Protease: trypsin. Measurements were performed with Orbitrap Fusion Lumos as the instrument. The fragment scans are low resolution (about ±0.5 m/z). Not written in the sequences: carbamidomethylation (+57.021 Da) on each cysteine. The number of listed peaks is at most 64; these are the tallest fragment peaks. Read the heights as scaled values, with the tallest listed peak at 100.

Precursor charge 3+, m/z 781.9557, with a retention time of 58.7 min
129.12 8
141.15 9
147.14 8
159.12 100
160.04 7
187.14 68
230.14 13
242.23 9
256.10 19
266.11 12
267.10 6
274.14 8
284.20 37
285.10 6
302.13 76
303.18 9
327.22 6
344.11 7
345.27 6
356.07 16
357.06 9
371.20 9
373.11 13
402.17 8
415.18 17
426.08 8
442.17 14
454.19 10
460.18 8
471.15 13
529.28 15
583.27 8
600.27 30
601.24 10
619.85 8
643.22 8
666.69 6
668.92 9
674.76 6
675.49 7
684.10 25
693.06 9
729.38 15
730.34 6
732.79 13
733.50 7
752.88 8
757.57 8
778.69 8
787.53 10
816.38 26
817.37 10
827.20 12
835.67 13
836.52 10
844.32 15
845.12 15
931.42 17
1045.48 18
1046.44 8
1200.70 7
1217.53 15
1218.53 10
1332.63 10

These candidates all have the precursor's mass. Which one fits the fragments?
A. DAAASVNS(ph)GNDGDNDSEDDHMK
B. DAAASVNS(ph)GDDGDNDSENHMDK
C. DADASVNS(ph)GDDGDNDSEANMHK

Final answer: C, DADASVNS(ph)GDDGDNDSEANMHK.

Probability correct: 99%
Labelled peaks: a2 159.12, b3 302.13, b2 187.14, y2 284.20, y5 600.27, y7 816.38, y9 1045.48, y8 931.42, y3 415.18, y4 529.28, y11 1217.53, y16-H3PO4^2 844.32, y6 729.38, b5-H2O 442.17, b4 373.11, y2-H2O 266.11, y15-H3PO4^2 787.53, y12 1332.63, y7 M+1 817.37, y11 M+1 1218.53, b5 460.18, y1-H2O 129.12, y1 147.14, y9 M+1 1046.44, y14^2 752.88, y5-NH3 583.27, a3 274.14, y6 M+1 730.34, y12^2 666.69